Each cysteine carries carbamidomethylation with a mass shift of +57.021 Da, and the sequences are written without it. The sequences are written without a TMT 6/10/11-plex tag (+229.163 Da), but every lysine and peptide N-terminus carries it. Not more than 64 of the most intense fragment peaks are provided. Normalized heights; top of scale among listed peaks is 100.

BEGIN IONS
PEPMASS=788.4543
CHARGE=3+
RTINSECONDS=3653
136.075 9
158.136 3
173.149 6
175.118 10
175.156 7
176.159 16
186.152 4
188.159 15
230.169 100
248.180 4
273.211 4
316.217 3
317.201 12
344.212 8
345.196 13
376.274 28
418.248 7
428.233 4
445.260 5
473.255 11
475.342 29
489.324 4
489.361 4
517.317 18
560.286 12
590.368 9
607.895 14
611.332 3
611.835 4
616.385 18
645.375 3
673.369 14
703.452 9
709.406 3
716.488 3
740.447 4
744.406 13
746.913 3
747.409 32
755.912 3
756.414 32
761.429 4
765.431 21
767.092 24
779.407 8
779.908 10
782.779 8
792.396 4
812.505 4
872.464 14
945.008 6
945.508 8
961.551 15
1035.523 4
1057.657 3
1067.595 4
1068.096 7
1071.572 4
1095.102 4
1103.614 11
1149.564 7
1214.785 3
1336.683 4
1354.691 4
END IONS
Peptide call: no peptide assigned
Neutral mass: 2362.341 Da

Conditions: Species of origin: Mus musculus. Experimental condition: material: CD4+ T cell blasts; extract: streptavidin affinity purification; mixed: p110δ-AviTag vs control pull-down, unstimulated vs TCR-stimulated. Protease for the digest: trypsin. Data were collected with HCD fragmentation on Q Exactive Plus.